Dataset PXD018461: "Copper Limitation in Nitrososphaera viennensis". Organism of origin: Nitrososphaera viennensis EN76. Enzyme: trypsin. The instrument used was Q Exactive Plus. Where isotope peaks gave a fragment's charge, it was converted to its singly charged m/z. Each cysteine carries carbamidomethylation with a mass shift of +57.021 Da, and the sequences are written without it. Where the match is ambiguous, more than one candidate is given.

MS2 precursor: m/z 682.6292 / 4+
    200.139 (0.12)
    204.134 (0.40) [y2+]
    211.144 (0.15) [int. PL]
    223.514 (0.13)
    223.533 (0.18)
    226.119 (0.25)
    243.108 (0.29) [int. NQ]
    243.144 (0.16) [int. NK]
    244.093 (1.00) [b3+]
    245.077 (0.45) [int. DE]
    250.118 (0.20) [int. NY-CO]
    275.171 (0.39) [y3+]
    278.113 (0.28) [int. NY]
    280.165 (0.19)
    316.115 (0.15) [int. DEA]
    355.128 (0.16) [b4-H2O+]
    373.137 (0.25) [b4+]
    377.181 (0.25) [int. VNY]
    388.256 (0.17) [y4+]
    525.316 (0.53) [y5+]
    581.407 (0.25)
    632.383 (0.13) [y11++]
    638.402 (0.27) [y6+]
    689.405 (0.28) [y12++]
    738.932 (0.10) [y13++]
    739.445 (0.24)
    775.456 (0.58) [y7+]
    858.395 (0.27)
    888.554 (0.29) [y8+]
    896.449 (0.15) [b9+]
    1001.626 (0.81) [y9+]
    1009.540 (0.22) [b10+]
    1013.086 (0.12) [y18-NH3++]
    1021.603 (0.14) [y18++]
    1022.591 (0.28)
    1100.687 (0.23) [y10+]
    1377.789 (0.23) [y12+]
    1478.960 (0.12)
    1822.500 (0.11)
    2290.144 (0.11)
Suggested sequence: AGDEANKPLLNQVNYVLLHLHLAGK
Assignment confidence: 0.99
Modified residues: none; Theoretical neutral mass: 2726.4868 Da; Precursor error: +0.3 ppm; Matched intensity: 79%; Backbone bonds with an ion: 17 of 24; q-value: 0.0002; From protein: Uncharacterized protein (NVIE_023210, A0A060HSX3); Protein positions: 22-46; Taxon: Nitrososphaera viennensis; Order not fixed by the main ion series: A1-D3, A5-K7, P8-L9, N11-Q12, G24-K25